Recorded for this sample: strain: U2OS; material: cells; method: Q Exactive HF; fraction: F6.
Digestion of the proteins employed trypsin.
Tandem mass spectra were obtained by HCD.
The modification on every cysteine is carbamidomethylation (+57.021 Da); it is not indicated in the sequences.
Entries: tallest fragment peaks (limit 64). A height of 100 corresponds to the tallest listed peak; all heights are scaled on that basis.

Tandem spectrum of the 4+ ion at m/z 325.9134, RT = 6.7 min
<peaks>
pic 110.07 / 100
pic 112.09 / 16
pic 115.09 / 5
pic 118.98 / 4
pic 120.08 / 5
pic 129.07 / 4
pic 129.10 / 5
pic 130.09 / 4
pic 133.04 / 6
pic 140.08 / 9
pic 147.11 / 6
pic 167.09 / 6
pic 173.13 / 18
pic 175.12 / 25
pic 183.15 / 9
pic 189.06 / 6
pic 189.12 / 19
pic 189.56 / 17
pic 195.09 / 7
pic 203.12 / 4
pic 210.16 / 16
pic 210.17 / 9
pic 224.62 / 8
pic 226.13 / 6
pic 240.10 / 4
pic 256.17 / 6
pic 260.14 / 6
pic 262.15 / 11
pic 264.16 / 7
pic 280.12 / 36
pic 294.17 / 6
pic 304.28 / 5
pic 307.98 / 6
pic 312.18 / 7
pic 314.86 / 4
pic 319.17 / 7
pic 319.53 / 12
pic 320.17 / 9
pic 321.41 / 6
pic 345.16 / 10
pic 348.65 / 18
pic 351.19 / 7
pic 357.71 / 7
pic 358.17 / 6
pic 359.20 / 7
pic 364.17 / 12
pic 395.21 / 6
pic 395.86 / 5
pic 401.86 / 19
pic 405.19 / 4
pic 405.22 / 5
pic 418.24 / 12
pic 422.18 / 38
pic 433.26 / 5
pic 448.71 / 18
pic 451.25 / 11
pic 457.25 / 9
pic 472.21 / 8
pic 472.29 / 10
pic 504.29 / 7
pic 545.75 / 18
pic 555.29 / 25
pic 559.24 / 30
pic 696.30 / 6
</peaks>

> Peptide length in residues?
11 amino acid residues.

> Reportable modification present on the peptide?
No, there is none to report.

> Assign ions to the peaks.
175.12 is y1; 262.15 is y2; 422.18 is y3; 559.24 is y4; 280.12 is y4^2+; 696.30 is y5; 348.65 is y5^2+; 405.19 is y6^2+; 448.71 is y7^2+; 345.16 is y8^3+; 545.75 is y9^2+; 364.17 is y9^3+; 401.86 is y10^3+; 405.22 is b4; 203.12 is b4^2+; 294.17 is b6-18^2+; 183.15 is a2; 321.41 is p-18^4+; 167.09 is int(GH-28); 195.09 is int(GH); 110.07 is H immonium; 112.09 is R-17 immonium; 133.04 is C(cam) immonium

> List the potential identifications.
PLGHSLHHCSR
How sure: 0.99
Not ruled out: none close

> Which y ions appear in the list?
y1, y2, y3, y4, y5, y6, y7, y8, y9 and y10.

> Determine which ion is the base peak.
m/z 110.07, ion H immonium, the immonium ion of histidine.

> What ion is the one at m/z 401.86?
What appears at m/z 401.86 is y10^3+, namely the last 10 residues (LGHSLHHCSR), charge 3+.

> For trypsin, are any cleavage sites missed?
No missed sites.